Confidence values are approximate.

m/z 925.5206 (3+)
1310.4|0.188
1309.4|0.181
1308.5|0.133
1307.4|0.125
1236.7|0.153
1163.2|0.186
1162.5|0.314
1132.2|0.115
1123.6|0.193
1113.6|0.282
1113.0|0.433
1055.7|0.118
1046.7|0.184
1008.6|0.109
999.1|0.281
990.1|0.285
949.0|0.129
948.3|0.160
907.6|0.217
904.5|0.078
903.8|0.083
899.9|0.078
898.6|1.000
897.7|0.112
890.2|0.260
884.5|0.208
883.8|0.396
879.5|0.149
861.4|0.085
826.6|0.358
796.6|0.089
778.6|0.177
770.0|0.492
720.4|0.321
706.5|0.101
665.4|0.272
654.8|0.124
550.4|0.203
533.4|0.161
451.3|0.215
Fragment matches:
  451.3 y1
  550.4 y2
  665.4 y3
  778.6 y4
  879.5 y5
  1008.6 y6
  1123.6 y7
  1236.7 y8
  654.8 b6(2+)
  720.4 b7(2+)
  770.0 b8(2+)
  826.6 b9(2+)
  883.8 b10(2+)
  999.1 b12(2+)
  1055.7 b13(2+)
  1113.0 b14(2+)
  1162.5 b15(2+)
  990.1 b12-18(2+)
  1046.7 b13-18(2+)
  533.4 y2-17 or b4(2+)
Peptide matches: {"[+304.2071]-NK[+304.2071]VDENMVIDETLDVK[+304.2071]": "99%"}
Mods: a TMTpro tag on the N-terminus, a TMTpro tag on K2 and a TMTpro tag on K16 | Monoisotopic mass: 2773.5353 Da | Precursor mass error: +1.7 ppm | Matched intensity: 56% | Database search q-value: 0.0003 | Species: Homo sapiens

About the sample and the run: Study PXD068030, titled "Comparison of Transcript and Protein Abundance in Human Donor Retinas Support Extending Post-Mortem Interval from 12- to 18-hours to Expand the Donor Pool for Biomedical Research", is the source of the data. Sample: Homo sapiens. Recorded for this sample: material: retina (macular punch inferior to fovea); mixed in multiplex: post-mortem interval 12 h and 18 h, 7 donors; fraction: high pH fraction 23% acetonitrile. Protease: trypsin. Instrument = Orbitrap Eclipse; fragmentation = CID. Low-resolution MS/MS; allow 0.5 m/z on fragment masses.